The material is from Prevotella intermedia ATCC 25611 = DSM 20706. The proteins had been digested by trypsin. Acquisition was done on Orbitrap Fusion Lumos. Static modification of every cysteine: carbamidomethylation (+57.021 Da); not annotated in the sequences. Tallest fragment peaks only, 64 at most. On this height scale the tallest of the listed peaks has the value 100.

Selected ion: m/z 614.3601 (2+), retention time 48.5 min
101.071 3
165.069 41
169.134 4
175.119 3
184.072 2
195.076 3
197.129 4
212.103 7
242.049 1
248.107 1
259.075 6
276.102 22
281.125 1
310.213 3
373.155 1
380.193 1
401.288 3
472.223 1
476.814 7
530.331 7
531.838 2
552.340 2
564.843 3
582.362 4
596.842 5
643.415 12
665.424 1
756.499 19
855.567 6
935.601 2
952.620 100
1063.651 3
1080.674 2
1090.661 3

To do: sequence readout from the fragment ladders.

At charge 2+, a precursor m/z of 614.3601 gives a neutral mass of 1226.706 Da.

y series read C-terminus first; origin at water plus a proton (19.018):
y1 175.119: +156.101 = R
y3 401.288: +226.169 = a mass that would fit L/I + L/I
y4 530.331: +129.043 = E
y5 643.415: +113.084 = L/I
y6 756.499: +113.084 = L/I
y7 855.567: +99.068 = V
y8 952.620: +97.053 = P
y9 1080.674: +128.054 = Q
Remainder from the last y ion to MH+: 147.04 = M(+15.99)

b series, N-terminal residue first, counted from a proton (1.007):
b2 276.102: +275.095 = a gap that fits M(+15.99) + Q (order open)
b3 373.155: +97.053 = P
b4 472.223: +99.068 = V

Result: M[Oxidation]QPVLLE{226.169}R, incomplete where a mass is shown. L is written for L/I.

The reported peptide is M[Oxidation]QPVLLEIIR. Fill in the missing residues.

226.169 Da is II, whose residues add up to 226.168.
The whole peptide comes to 1226.706 Da, against 1226.706 measured.

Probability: 99%
Marked peaks: immonium Q (101.071), PV-CO internal (169.134), y1 (175.119), PV internal (197.129), b2-CH4SO (212.103), a2 (248.107), b2-NH3 (259.075), b2 (276.102), PVL internal (310.213), b3 (373.155), y3 (401.288), b4 (472.223), y8 2+ (476.814), y4 (530.331), y9-H2O 2+ (531.838), PVLLE internal (552.340), p-CH4SO 2+ (582.362), y5 (643.415), PVLLEI internal (665.424), y6 (756.499), y7 (855.567), y8-NH3 (935.601), y8 (952.620), y9-NH3 (1063.651), y9 (1080.674)